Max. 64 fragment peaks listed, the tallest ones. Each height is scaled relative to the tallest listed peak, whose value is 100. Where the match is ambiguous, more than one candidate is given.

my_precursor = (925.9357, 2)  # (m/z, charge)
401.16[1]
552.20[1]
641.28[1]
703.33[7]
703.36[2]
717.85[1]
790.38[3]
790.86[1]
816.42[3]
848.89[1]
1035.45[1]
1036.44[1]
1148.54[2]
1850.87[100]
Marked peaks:
y(7): 703.33
y(14)++: 790.38
y(8): 816.42
b(9): 1035.45
b(9) isotope: 1036.44
b(10): 1148.54
precursor: 1850.87
Rank 1: GVDFSYTQHLPESSAGR
Confidence in the match: about even

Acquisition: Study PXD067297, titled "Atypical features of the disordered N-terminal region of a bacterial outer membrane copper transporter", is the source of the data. The sample material stems from Caulobacter vibrioides NA1000. The sample: strain: NA1000; medium: PYE. The enzyme used for digestion was trypsin. These spectra were measured on timsTOF Pro.